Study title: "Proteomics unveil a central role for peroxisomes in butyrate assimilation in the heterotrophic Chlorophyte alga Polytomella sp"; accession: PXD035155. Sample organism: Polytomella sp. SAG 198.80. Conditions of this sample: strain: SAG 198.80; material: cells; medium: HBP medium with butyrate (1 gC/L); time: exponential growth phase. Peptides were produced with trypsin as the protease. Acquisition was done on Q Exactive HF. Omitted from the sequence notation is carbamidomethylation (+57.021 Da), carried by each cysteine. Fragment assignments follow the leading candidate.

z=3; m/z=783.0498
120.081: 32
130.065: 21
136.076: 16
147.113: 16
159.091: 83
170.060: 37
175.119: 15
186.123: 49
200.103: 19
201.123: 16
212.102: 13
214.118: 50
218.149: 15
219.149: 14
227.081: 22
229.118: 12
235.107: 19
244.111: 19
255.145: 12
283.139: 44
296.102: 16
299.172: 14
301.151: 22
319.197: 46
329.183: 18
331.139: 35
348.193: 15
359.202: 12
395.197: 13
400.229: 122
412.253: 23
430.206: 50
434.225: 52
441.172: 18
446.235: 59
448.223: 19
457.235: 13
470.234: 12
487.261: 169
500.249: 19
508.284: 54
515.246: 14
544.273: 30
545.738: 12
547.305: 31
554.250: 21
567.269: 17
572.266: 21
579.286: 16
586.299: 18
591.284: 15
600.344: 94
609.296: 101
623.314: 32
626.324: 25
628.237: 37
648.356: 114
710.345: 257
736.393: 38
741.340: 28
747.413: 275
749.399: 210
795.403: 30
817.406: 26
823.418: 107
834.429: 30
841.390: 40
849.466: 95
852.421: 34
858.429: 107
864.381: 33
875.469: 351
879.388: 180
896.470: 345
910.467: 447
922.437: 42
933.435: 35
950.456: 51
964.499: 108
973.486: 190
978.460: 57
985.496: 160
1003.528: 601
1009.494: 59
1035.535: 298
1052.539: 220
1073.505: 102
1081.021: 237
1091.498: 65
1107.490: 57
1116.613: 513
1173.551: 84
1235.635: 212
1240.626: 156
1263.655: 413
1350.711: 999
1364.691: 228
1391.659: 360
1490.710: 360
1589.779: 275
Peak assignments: 120.081 = immonium F; 147.113 = y1; 159.091 = immonium W; 200.103 = internal AGA; 201.123 = y2-NH3; 218.149 = y2; 244.111 = b2; 319.197 = y3; 331.139 = b3; 348.193 = internal VFT; 434.225 = y4; 547.305 = y5; 648.356 = y6; 749.399 = y7; 795.403 = y15++; 896.470 = y8; 973.486 = y19++; 1035.535 = y10-NH3; 1081.021 = y22++; 1107.490 = b11; 1240.626 = y12; 1391.659 = y13; 1490.710 = y14; 1589.779 = y15
Suggested sequence: WGSAGADIVVESTGVFTTLDTAK + a sodium ion in place of a proton (+21.982 Da) (site open)
Match probability: 90%